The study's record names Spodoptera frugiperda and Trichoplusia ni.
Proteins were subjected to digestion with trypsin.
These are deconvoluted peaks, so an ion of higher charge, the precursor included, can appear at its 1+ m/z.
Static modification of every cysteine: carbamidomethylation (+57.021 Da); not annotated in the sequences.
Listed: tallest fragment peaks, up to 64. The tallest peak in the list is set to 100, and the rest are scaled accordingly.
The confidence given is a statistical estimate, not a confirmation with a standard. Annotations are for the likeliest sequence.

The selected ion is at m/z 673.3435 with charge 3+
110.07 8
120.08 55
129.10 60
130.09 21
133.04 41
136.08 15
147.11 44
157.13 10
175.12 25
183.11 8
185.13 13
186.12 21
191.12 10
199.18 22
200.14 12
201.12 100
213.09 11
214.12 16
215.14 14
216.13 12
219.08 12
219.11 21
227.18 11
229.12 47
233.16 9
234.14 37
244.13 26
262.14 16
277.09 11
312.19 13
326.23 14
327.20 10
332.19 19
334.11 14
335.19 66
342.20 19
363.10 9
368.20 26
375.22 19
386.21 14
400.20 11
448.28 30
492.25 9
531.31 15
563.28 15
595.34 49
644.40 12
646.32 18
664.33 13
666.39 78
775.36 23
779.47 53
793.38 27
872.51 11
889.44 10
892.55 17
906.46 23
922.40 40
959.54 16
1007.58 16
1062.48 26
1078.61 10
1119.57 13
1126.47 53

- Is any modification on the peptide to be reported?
  Yes, namely oxidation on M8.

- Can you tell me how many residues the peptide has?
  Peptide length = 18 residues.

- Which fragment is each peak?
  147.11 = y1 | 234.14 = y2 | 335.19 = y3 | 448.28 = y4 | 595.34 = y5 | 666.39 = y6 | 779.47 = y7 | 892.55 = y8 | 1007.58 = y9 | 1078.61 = y10 | 244.13 = b2 | 492.25 = b4 | 563.28 = b5 | 664.33 = b6 | 793.38 = b7 | 1126.47 = b10 | 129.10 = y1-H2O | 130.09 = y1-NH3 | 646.32 = b6-H2O | 775.36 = b7-H2O | 922.40 = b8-H2O | 1062.48 = b10-CH4SO | 216.13 = a2 | 157.13 = internal LA-CO | 185.13 = internal LA | 191.12 = internal FA-CO | 199.18 = internal LL-CO | 201.12 = internal DL-CO | 215.14 = internal LT | 219.08 = internal M(ox)A | 219.11 = internal FA | 227.18 = internal LL | 229.12 = internal DL | 277.09 = internal EM(ox) | 332.19 = internal LAF | 334.11 = internal M(ox)AD | 342.20 = internal DLL | 120.08 = imm. F

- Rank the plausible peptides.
  KDTFATEM(ox)ADLLAFLTSK
Probability correct: 99%
Next best: nothing close

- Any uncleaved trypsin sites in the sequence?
  1 (after K1).

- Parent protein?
  SFRICE_010562 (SFRICE_010562, A0A2H1WK97, Spodoptera frugiperda), residues 95 to 112; the same sequence is also encoded elsewhere (other genes: 1).

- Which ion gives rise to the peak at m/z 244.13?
  m/z 244.13 is assigned as b2, that is, the first 2 residues (KD), charge 1+.

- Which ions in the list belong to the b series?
  b2, b4, b5, b6, b7 and b10.